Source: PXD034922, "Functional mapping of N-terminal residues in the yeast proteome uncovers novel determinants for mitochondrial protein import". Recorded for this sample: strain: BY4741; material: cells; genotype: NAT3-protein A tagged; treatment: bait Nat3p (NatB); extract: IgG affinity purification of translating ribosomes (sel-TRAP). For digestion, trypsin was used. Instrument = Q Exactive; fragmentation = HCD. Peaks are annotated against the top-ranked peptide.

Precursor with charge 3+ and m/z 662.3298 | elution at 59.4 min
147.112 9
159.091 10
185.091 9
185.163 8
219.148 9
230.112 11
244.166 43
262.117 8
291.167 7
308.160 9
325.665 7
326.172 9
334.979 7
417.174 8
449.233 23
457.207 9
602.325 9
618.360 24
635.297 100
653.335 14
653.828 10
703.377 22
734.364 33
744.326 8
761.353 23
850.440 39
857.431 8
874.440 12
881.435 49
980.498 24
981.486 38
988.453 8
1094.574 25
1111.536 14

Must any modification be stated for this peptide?
Nope.

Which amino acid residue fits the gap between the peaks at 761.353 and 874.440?
The step is 113.087; leucine or isoleucine (L/I) has residue mass 113.084 and matches it.

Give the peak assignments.
ion	m/z
y1	147.112
y3	291.167
y5	449.233
y7	635.297
y8	734.364
y9	881.435
y10	980.498
y11	1111.536
b6	761.353
b7	874.440
b6-17	744.326
b8-17	988.453

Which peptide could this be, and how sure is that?
* LYQNNQIMVFVGETGSGK [secure, 99%]

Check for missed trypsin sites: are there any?
The peptide contains none.

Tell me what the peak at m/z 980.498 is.
The peak at m/z 980.498 is assigned to y10, which represents the last 10 residues (VFVGETGSGK), charge 1+.

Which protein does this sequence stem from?
Pre-mRNA-splicing factor ATP-dependent RNA helicase PRP43 (PRP43, P53131), residues 105 to 122.

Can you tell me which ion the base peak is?
m/z 635.297 is identified as y7, representing the last 7 residues (GETGSGK), charge 1+.